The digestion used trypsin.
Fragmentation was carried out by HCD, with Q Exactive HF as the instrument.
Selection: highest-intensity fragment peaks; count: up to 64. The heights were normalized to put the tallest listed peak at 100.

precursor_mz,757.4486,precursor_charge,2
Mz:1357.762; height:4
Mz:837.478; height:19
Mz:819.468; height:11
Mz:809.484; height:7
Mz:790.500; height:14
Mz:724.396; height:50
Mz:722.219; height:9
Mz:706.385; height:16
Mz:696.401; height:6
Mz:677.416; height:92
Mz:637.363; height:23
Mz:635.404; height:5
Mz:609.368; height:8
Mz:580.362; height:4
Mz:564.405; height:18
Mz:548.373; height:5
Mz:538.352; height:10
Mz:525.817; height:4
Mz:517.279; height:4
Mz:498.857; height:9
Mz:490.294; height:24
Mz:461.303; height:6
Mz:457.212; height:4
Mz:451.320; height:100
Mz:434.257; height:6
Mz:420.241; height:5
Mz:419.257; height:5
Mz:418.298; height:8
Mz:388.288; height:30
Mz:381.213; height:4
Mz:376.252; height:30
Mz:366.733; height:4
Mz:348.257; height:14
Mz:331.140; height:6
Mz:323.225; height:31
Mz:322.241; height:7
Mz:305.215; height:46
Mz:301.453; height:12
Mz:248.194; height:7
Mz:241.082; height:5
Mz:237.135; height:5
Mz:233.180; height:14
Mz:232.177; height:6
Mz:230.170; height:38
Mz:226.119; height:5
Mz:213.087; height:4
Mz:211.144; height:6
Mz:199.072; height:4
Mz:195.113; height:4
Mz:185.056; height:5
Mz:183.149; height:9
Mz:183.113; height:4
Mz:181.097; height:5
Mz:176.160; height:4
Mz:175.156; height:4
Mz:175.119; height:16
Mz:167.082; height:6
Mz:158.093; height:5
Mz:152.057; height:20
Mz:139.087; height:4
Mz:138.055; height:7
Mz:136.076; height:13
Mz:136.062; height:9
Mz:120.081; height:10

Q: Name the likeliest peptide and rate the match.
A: (+304.21)-ANFSLPEK(+304.21), probability 99%

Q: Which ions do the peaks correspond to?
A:
120.08 → Imm-F
183.15 → int(LP-CO)
211.14 → int(LP)
305.22 → cleaved tag
348.26 → a1
376.25 → b1
451.32 → y1
490.29 → b2
580.36 → y2
609.37 → a3
637.36 → b3
677.42 → y3
696.40 → a4
706.39 → b4-H2O
724.40 → b4
790.50 → y4
809.48 → a5
819.47 → b5-H2O
837.48 → b5

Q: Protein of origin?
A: Heterogeneous nuclear ribonucleoprotein U-like protein 2 (Hnrnpul2, Q00PI9), residues 592 to 599.

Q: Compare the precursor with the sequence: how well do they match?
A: Calc. m/z 757.4471, error +1.9 ppm.

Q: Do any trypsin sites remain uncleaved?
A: None.